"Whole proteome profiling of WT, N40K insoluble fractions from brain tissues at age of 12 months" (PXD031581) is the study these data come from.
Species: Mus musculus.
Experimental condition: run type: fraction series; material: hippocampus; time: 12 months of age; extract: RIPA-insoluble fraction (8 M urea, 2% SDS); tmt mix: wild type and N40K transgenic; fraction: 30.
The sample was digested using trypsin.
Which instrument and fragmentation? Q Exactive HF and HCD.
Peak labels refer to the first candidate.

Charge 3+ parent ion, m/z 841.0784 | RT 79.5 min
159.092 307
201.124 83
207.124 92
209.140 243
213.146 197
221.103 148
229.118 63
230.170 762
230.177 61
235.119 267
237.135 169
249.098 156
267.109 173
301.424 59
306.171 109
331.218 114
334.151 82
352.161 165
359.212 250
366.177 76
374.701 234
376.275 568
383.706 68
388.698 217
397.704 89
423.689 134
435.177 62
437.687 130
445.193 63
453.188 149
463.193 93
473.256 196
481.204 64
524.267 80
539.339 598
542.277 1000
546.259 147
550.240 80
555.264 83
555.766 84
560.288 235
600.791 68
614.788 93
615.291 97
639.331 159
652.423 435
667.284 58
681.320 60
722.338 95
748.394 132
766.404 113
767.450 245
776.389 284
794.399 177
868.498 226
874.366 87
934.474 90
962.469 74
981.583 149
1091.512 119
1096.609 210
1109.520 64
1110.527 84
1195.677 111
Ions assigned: none made
Candidate sequences: not identified